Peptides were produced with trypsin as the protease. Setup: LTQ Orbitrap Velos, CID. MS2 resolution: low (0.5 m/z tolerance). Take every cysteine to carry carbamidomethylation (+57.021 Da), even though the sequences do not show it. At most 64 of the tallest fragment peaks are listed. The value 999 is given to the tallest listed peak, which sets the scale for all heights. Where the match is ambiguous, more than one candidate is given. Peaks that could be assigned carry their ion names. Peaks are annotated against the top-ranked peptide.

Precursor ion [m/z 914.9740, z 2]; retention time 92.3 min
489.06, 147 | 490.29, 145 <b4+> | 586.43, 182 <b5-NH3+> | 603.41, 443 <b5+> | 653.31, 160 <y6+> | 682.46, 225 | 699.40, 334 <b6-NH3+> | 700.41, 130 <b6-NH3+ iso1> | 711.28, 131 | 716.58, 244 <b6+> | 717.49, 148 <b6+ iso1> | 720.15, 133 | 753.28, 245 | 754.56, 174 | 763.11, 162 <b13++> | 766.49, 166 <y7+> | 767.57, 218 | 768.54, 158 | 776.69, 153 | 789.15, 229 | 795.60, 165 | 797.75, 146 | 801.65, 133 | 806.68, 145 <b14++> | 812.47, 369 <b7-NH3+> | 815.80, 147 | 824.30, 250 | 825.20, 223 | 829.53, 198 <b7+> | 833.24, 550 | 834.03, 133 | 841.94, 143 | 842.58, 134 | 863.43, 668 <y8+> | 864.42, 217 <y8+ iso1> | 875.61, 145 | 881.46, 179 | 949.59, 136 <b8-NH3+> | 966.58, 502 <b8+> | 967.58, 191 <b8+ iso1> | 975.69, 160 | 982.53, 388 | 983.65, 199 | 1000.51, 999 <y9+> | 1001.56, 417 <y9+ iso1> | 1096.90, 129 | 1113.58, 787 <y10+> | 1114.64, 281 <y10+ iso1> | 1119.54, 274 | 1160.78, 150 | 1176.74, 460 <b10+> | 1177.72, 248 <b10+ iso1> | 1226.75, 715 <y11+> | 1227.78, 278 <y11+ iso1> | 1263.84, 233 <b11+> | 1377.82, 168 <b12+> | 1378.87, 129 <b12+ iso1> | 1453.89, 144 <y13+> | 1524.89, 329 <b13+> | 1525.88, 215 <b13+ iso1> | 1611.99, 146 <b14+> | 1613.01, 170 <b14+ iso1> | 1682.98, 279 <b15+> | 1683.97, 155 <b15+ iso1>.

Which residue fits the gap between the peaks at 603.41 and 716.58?
That is a gap of 113.17, so it matches leucine or isoleucine (L/I) (residue mass 113.08).

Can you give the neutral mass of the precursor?
With 1.00728 as the proton mass, (m/z − 1.00728) × 2 = 1827.933 Da.

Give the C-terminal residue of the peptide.
That is glutamine (Q).

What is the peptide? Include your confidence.
NFNNLIIHPLSNFSAQ
How sure: secure, 99%